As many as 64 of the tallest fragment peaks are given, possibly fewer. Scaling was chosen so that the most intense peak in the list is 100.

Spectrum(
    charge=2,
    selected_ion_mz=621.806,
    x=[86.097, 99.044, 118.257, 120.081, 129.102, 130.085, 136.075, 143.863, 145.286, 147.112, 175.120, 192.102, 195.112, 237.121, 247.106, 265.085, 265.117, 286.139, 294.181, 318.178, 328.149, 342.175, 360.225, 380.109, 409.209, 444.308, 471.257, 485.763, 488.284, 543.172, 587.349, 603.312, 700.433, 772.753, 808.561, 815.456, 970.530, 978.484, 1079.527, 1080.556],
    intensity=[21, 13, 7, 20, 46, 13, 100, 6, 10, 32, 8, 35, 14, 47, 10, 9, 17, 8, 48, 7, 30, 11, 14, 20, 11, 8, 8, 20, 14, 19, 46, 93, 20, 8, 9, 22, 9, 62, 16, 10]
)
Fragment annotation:
* 147.11 = y1
* 360.23 = y3
* 488.28 = y4
* 587.35 = y5
* 294.18 = y5++
* 700.43 = y6
* 815.46 = y7
* 978.48 = y8
* 1079.53 = y9
* 265.12 = b2
* 543.17 = b4
* 129.10 = y1-H2O
* 130.09 = y1-NH3
* 471.26 = y4-NH3
* 247.11 = b2-H2O
* 237.12 = a2
* 265.09 = internal-TM(diox)
* 342.18 = internal-VQN
* 380.11 = internal-TM(diox)D
* 86.10 = L/I immonium
* 136.08 = Y immonium
Top candidate: YTM(diox)DIVQNVK (0.90)
Mods: dioxidation on M3
Molecular formula: C53H87N13O19S
Monoisotopic mass: 1241.5962 Da
Bond coverage: 8 of 9
From protein: Outer membrane lipoprotein-sorting protein (SAMN05444388_106153, A0A1M5Q2X5)
Measured neutral mass: 1241.597 Da

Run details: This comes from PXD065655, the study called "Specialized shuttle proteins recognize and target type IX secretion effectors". The sample derives from Flavobacterium johnsoniae. Recorded for this sample: strain: CJ1827 (streptomycin-resistant derivative of ATCC 17061); material: cell lysate; medium: Casitone Yeast Extract (CYE); extract: anti-GFP co-immunoprecipitation after DSSO cross-linking. Digestion protease: trypsin. Source instrument: Q Exactive Plus. Fragment m/z values are singly charged equivalents where a charge could be assigned, and as recorded otherwise.